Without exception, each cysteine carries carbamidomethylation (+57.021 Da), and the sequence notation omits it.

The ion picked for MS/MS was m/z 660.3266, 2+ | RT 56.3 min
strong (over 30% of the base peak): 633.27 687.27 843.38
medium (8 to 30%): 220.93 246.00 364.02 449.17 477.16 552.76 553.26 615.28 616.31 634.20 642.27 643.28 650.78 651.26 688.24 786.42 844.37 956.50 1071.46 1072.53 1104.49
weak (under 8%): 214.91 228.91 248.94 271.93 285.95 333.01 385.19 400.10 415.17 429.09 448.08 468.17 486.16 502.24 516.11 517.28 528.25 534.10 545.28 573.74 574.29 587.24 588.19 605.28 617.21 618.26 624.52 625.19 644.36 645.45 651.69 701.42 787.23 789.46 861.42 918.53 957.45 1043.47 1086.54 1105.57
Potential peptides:
  TFDIGVPAADGEK [very strong]
Formula: C58H90N14O21
Theoretical neutral mass: 1318.6405 Da
Backbone bonds with an ion: 7 of 12
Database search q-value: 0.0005
Precursor neutral mass: 1318.639 Da
Order taken from the database: T1-F2, P7-A9, G11-K13
Identified fragments: a2 (220.93), b2 (248.94), y3 (333.01), b3 (364.02), y4 (448.08), a4 (449.17), b4 (477.16), y5-NH3 (502.24), b5-H2O (516.11), b5-H2O 13C (517.28), b5 (534.10), a6 (605.28), b6-H2O (615.28), b6 (633.27), b6 13C (634.20), p-H2O++ (651.26), y7 (687.27), y7 13C (688.24), y8 (786.42), y8 13C (787.23), y9 (843.38), y9 13C (844.37), y10 (956.50), y10 13C (957.45), y11 (1071.46), y11 13C (1072.53)

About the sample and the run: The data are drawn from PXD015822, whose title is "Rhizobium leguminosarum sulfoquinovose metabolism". Organism: Rhizobium cf. leguminosarum. Recorded for this sample: material: whole cell lysate; treatment: sulfoquinovose. Protein digestion was performed with trypsin. Which instrument and fragmentation? LTQ Orbitrap Elite and CID. MS2 resolution: low (0.5 m/z tolerance).